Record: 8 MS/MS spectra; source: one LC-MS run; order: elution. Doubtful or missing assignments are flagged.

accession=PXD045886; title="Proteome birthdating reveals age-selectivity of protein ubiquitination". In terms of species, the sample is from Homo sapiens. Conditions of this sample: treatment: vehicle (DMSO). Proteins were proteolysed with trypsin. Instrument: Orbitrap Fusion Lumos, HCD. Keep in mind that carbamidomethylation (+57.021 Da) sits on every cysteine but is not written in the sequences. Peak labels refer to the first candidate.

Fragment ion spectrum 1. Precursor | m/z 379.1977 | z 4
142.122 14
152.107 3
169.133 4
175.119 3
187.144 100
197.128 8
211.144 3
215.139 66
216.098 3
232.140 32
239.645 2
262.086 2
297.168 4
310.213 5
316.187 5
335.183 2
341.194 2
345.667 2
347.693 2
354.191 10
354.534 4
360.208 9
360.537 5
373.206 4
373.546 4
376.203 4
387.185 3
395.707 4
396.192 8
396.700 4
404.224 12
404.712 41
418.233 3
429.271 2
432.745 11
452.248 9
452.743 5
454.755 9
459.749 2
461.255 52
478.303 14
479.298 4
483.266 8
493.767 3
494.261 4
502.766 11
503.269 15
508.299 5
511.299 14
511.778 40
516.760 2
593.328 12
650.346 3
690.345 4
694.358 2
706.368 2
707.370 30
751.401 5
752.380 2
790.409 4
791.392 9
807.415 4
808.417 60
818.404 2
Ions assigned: no assignments
Best candidate: unassigned

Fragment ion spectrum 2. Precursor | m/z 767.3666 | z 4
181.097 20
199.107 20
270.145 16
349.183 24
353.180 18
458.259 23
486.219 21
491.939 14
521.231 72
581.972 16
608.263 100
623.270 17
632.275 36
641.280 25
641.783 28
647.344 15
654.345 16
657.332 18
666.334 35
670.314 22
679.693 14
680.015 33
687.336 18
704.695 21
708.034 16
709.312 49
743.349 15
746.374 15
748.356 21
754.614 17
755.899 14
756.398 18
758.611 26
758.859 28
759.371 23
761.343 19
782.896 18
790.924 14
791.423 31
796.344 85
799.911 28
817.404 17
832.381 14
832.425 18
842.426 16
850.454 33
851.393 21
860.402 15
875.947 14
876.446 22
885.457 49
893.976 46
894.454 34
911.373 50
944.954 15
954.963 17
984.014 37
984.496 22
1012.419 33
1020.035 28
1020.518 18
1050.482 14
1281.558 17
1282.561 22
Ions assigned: no assignments
Best candidate: unidentified

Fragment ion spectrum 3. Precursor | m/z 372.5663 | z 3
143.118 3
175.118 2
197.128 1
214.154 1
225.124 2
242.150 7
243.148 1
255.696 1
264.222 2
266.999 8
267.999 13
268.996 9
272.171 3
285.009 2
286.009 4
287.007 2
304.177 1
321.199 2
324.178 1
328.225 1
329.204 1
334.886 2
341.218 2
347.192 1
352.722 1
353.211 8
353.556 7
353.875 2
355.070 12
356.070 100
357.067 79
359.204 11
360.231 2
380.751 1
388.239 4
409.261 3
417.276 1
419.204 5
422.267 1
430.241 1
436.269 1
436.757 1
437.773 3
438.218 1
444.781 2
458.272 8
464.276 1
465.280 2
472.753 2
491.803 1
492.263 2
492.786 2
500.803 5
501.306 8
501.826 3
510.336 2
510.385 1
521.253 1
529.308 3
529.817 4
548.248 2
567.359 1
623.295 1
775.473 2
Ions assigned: no assignments
Best candidate: no reliable match

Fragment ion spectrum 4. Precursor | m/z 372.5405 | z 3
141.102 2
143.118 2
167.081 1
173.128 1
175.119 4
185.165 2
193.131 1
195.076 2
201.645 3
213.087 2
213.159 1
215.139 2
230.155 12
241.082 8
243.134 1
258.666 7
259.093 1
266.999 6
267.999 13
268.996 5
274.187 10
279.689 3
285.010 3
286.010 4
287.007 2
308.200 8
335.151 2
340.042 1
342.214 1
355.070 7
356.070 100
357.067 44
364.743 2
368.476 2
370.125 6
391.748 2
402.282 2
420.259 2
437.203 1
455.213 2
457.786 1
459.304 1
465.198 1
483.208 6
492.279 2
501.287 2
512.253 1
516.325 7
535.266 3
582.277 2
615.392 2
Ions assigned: no assignments
Best candidate: no peptide assigned

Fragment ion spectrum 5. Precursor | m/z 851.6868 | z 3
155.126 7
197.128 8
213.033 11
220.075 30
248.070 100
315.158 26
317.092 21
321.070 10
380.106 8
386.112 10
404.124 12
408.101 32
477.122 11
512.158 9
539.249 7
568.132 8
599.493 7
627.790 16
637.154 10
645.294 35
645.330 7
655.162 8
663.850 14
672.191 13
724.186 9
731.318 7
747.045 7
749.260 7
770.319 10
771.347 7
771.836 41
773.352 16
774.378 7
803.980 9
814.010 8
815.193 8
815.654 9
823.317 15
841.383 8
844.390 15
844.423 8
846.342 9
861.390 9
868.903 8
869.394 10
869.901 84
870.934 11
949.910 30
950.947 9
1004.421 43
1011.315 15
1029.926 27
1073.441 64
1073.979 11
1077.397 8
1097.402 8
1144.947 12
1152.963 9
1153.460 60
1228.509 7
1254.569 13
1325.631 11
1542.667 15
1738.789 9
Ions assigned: no assignments
Best candidate: no reliable match

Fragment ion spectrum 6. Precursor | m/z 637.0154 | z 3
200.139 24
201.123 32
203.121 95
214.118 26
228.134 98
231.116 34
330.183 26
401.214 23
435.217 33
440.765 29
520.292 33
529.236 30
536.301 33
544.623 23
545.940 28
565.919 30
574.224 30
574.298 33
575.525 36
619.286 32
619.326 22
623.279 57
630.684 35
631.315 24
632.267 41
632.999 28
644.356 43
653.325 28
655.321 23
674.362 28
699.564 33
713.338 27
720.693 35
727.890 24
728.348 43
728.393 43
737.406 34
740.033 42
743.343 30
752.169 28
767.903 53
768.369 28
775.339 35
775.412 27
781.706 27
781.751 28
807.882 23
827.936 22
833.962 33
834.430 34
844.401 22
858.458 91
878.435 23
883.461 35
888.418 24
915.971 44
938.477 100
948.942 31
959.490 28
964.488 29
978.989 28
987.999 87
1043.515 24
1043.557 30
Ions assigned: no assignments
Best candidate: no peptide assigned

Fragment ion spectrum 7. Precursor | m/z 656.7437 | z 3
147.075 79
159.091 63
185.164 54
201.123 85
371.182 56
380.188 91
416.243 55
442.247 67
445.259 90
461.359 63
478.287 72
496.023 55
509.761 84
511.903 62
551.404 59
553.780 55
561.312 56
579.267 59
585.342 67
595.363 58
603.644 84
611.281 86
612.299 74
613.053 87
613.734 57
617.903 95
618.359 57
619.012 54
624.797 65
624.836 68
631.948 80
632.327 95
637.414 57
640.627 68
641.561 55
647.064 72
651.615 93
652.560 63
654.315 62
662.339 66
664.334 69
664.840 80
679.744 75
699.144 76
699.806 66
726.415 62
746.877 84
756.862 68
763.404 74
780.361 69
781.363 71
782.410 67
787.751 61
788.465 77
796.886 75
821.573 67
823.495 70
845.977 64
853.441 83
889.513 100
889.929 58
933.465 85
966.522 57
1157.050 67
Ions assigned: 551.404 (y5)
Best candidate: TLCGVMR[+10.0083]IGLVAK[+8.0142]GLLIK[+8.0142]
Match probability: 40%
Alternative assignments: none found

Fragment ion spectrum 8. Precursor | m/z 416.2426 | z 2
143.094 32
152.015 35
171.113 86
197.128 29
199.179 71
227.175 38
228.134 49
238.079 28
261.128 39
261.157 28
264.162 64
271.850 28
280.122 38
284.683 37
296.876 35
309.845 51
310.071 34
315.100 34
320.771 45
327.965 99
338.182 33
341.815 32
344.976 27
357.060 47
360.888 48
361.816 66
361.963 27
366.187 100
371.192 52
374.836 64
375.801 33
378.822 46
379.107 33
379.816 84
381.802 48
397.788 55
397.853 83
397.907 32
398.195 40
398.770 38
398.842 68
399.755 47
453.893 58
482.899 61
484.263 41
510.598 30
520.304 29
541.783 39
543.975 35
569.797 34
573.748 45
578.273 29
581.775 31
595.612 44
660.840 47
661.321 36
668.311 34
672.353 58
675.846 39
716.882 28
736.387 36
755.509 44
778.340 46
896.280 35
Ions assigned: no assignments
Best candidate: no peptide assigned